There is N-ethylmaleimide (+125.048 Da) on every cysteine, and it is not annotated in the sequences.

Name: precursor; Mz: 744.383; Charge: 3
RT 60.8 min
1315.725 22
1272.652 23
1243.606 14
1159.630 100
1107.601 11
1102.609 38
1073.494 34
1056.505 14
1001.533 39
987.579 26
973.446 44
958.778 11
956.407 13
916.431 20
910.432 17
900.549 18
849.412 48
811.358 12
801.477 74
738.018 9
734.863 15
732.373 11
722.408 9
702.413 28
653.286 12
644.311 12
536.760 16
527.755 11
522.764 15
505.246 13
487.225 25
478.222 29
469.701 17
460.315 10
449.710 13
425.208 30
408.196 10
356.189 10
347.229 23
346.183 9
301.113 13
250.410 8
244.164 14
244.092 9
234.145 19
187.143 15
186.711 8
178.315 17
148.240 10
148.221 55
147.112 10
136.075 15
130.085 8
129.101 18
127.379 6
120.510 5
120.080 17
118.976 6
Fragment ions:
147.112	y1
234.145	y2
347.229	y3
460.315	y4
702.413	y6
801.477	y7
900.549	y8
987.579	y9
1102.609	y10
1159.630	y11
1315.725	y13
644.311	b6
408.196	b8++
916.431	b9
973.446	b10
487.225	b10++
536.760	b11++
129.101	y1-H2O
130.085	y1-NH3
449.710	b9-H2O++
956.407	b10-NH3
478.222	b10-H2O++
527.755	b11-H2O++
Interpretation: QRGSTNNGTGVGDSVVNQLLSK
Match confidence: 99%
Modifications: none; Calculated monoisotopic mass: 2230.1302 Da; Explained intensity: 51%; Bonds covered: 14 of 21; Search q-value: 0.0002; Neutral mass: 2230.127 Da; Order taken from the database: Q1-N6, N7-G8, N17-Q18

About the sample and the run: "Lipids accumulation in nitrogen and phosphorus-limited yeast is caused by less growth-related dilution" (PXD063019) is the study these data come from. Species listed for the study: Yarrowia lipolytica and Rhodotorula toruloides. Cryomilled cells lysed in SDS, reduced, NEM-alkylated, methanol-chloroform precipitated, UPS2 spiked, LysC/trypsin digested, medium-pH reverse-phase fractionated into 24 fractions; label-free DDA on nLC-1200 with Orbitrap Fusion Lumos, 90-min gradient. Sample details: strain: IFO0880; material: cells; method: label-free data-dependent acquisition, Orbitrap Fusion Lumos. The protease used was trypsin. Acquired with HCD fragmentation.